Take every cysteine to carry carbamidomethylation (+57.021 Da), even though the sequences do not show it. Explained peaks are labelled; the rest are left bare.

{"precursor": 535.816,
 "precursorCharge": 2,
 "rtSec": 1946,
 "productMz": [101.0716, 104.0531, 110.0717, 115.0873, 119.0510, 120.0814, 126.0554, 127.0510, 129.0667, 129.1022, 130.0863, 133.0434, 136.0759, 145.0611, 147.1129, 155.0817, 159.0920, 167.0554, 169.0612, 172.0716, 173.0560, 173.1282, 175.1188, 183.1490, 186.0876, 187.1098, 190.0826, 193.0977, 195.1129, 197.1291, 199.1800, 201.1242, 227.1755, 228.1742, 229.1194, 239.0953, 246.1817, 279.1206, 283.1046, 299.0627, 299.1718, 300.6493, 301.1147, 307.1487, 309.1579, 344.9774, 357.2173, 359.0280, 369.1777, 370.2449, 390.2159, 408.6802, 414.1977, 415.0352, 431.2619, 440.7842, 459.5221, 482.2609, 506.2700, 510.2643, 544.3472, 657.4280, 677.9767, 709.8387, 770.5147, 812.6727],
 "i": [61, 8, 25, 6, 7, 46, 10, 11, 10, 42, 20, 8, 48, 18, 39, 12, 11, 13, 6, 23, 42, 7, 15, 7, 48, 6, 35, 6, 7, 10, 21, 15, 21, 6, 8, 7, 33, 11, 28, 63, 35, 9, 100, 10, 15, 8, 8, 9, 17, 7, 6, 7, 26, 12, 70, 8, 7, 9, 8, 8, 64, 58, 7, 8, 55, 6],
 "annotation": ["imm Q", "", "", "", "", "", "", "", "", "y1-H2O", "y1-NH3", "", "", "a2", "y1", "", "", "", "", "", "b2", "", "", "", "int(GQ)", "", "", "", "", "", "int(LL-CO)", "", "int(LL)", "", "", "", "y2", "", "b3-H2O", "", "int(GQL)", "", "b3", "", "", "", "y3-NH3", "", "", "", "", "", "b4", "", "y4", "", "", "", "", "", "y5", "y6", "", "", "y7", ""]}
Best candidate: DGQLLIGQVK
Match confidence: firm
Modified residues: none
Elemental formula: C47H83N13O15
Calculated monoisotopic mass: 1069.6132 Da
Explained intensity: 56%
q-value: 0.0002
Neutral mass: 1069.617 Da
Residues the ladder does not order: D1-G2, G7-Q8

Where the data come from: The sample was taken from Salmo salar. Recorded for this sample: material: blood serum. Protease: trypsin. Note that the data were acquired on Q Exactive with HCD fragmentation.